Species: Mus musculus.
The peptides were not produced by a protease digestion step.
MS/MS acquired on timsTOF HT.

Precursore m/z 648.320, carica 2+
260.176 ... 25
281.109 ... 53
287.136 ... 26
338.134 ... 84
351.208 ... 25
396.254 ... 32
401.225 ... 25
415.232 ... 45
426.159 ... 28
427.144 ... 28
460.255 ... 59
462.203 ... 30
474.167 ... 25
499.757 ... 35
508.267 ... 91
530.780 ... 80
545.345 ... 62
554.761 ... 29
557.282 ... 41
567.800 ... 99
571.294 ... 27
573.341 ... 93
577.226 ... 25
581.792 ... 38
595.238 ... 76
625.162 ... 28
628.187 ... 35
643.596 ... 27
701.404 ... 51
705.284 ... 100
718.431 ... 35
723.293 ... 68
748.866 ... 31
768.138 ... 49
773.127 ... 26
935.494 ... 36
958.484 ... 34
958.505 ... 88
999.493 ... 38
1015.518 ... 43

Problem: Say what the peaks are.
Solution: 281.11 y2 +FD, 338.13 y3 +G, 595.24 y5 +QE, 723.29 y6 +Q, 460.26 b4, 573.34 b5 +L, 701.40 b6 +Q, 351.21 b6^2, 415.23 b7^2 +Q, 958.51 b8 +E, 1015.52 b9 +G, 508.27 b9^2, 581.79 b10^2 +F, 577.23 y5-H2O, 705.28 y6-H2O, 499.76 b9-NH3^2, 545.35 a5

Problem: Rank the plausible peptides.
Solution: IKM[Oxidation]ALQQEGFD
Match confidence: high, 99%
Other possibilities: nothing close

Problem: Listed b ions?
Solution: b4, b5, b6, b7, b8, b9 and b10.

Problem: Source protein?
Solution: Neuroendocrine convertase 2 (Pcsk2, P21661), residues 94 to 104.

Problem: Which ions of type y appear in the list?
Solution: y2, y3, y5 and y6.

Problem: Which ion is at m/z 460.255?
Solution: Identity of m/z 460.255: b4 - the first 4 residues (IKMA), charge 1+.